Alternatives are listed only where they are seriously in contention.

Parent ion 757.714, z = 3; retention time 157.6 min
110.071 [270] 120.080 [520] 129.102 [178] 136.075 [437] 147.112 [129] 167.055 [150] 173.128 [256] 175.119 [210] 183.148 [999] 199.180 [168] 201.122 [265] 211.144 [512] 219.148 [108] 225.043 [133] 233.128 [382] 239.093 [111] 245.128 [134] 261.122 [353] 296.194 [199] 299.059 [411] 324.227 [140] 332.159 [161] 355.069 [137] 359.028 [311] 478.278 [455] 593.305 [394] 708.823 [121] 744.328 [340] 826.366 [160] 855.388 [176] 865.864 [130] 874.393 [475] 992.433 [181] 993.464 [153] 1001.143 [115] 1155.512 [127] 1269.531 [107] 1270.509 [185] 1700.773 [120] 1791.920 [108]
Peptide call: LSLPLPYAFNYHFDN(+0.98)GVFR (confidence 0.99)
Molecular formula: C110H151N25O28
Source protein: Pin4 protein (DASC09_036240, A0AAV5QPB1)
Residues: 213-231
Assigned peaks: {"110.071": "imm H", "120.080": "imm F", "136.075": "imm Y", "173.128": "a2+", "175.119": "y1+", "183.148": "internal LP-CO", "201.122": "b2+", "211.144": "internal LP", "233.128": "internal PY-CO", "261.122": "internal PY", "296.194": "b3-H2O+", "324.227": "internal LPL", "332.159": "internal PYA", "478.278": "y4+", "593.305": "y5+", "708.823": "y11++", "744.328": "y12++", "855.388": "y7+", "874.393": "y14++", "1155.512": "y9+"}

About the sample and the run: Origin (species): Saccharomycopsis capsularis. Sample details: strain: CBS7262; material: cells; time: vegetative growth, 3 days; medium: YPD agar. The digest was prepared with trypsin. The instrument in this experiment was Q Exactive; ions were fragmented by HCD.